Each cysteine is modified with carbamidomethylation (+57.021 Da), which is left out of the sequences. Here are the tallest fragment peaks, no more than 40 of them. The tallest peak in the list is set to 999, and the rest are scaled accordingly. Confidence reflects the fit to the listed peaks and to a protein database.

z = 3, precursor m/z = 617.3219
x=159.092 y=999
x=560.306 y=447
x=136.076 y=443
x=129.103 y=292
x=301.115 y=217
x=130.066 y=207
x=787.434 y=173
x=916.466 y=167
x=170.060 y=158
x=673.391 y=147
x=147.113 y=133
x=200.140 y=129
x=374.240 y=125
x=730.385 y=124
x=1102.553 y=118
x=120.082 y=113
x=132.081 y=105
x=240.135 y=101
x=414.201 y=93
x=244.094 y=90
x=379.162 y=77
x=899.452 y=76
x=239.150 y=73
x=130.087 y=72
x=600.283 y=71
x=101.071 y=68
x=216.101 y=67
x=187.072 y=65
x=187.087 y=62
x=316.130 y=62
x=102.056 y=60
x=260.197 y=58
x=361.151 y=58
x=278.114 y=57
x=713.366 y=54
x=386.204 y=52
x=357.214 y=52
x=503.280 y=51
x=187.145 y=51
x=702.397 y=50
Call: QKYNTLWENLGENIK (confidence 0.99)
Modified residues: none
Molecular formula: C83H128N22O26
Calculated mass: 1848.9370 Da
Error: +3.7 ppm
Share of listed intensity explained: 80%
Source protein: Urocanate reductase (FUT82_04145, A0A0B7GRK1)
Residues: 337-351
Residues whose order the peaks leave open: Q1-L6
Fragment annotation: a1 = 101.071; imm. E = 102.056; y1-H2O = 129.103; y1-NH3 = 130.087; imm. Y = 136.076; y1 = 147.113; imm. W = 159.092; int(GE) = 187.072; b2-H2O = 239.150; b2-NH3 = 240.135; int(EN) = 244.094; y2 = 260.197; int(YN) = 278.114; int(GEN) = 301.115; int(WE) = 316.130; y3-NH3 = 357.214; int(YNT-H2O) = 361.151; y3 = 374.240; int(YNT) = 379.162; int(ENLG) = 414.201; y4 = 503.280; y5 = 560.306; y6 = 673.391; b6-H2O = 730.385; y7 = 787.434; y8-NH3 = 899.452; y8 = 916.466; y9 = 1102.553

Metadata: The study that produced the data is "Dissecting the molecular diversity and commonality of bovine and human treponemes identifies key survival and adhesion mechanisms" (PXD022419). Digestion was done with trypsin. MS instrument: Q Exactive.